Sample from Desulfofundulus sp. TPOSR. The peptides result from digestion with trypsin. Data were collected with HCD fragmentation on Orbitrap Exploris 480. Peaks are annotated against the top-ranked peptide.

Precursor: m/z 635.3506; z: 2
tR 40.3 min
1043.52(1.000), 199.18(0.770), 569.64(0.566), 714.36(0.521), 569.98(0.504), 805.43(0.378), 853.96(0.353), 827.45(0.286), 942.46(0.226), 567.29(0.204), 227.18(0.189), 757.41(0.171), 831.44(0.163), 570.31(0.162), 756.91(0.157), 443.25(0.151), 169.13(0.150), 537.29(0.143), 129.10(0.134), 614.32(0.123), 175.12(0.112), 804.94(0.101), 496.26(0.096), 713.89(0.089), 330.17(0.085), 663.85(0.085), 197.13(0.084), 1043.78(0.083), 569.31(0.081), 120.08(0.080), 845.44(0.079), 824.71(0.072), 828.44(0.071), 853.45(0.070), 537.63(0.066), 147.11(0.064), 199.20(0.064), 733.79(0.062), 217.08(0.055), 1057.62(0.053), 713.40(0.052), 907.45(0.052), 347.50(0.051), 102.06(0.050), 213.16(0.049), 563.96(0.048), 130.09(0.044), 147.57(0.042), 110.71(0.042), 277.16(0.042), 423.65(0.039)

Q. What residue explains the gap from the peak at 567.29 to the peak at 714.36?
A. Peak-to-peak difference 147.07; matches phenylalanine (F), residue mass 147.07.

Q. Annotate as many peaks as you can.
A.
mz,ion
175.12,y1+ +R
496.26,y4+ +YAS
567.29,y5+ +A
714.36,y6+ +F
827.45,y7+ +I
942.46,y8+ +D
1043.52,y9+ +T
227.18,b2+ +LI
443.25,b4+ +TD
199.18,a2+
217.08,internal TD
330.17,internal ITD
120.08,Imm-F

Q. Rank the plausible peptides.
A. LITDIFAYASR - very strong

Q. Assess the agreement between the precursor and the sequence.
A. Calculated m/z: 635.3455; error: +8.0 ppm.

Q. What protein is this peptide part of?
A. Methylmalonyl-CoA mutase (GFC01_06205, A0A6N7IQJ7, Desulfofundulus thermobenzoicus), residues 206 to 216; number of other genes with the same peptide: 1.

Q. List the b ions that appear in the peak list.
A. b2 and b4.